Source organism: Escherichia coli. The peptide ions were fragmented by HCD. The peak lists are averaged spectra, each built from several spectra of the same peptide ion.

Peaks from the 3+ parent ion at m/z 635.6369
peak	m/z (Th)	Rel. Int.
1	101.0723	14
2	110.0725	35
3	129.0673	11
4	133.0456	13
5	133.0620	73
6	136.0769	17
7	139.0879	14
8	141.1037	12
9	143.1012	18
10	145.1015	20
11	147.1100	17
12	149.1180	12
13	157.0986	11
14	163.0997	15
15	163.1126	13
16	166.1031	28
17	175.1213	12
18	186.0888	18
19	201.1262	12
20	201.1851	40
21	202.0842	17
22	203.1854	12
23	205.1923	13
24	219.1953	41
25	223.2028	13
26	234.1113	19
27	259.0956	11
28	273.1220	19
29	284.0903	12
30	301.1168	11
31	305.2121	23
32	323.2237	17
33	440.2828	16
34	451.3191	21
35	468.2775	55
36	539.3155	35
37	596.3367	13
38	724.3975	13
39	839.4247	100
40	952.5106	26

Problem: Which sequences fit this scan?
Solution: {"(itraq8)-YAGQDIVSNASC(cam)TTN": "99%"}

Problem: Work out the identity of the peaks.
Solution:
839.4247 → b5+
133.0620 → y1+
468.2775 → b1+
539.3155 → b2+
952.5106 → b6+
305.2121 → whole tag
234.1113 → y2+
273.1220 → int(SNA)
186.0888 → int(GQ)
202.0842 → int(SN)
136.0769 → imm Y
440.2828 → a1+
101.0723 → imm Q
133.0456 → imm C(cam)
596.3367 → b3+
724.3975 → b4+
129.0673 → int(AG)
301.1168 → int(GQD)